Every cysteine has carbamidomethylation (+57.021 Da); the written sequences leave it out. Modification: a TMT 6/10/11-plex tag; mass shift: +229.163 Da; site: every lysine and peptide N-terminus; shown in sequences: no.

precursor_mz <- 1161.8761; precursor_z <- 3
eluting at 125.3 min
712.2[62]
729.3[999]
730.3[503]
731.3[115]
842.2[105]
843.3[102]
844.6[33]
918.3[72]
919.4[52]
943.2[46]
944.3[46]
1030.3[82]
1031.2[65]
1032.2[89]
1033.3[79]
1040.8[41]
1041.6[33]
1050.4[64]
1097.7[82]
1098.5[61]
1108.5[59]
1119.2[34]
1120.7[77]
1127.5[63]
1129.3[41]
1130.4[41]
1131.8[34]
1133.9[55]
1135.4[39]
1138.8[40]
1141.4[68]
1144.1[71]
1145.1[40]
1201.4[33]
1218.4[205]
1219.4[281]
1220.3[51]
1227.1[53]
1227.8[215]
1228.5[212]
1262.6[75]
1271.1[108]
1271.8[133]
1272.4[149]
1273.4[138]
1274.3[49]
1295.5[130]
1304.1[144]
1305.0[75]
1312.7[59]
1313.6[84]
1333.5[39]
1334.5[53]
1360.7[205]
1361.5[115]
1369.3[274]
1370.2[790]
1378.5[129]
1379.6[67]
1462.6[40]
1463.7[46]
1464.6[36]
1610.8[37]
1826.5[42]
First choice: TPDDFLNSVDEM(+15.99)DTGDTINQSTLPSQQNR (probable, 90%)
Molecular formula: C140[13C]4H228N39[15N]O58S
Monoisotopic mass: 3482.5946 Da
Mass error: +3.4 ppm
Share of listed intensity explained: 44%
Bonds covered: 8 of 28
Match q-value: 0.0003
Species: Homo sapiens
Matched peaks: 729.3 -> y6; 730.3 -> y6 iso1; 1227.8 -> b20++; 1218.4 -> b9 or b20-H2O++; 1272.4 -> y11; 1273.4 -> y11 iso1; 1378.5 -> b23++; 1271.1 -> b21++; 842.2 -> y7; 1032.2 -> b7; 1097.7 -> b18-H2O++ or b18-NH3++; 1030.3 -> y9; 918.3 -> b6; 1141.4 -> y10-NH3; 1031.2 -> y9 iso1; 712.2 -> y6-NH3; 919.4 -> b6 iso1; 943.2 -> y8; 1040.8 -> b17-H2O++; 1333.5 -> b10; 1201.4 -> b9-NH3

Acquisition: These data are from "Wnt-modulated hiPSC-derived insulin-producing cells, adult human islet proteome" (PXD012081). Species sampled: Homo sapiens. Proteins were cut into peptides with trypsin. The instrument in this experiment was Orbitrap Fusion; ions were fragmented by CID. The fragment scans are low resolution (about ±0.5 m/z).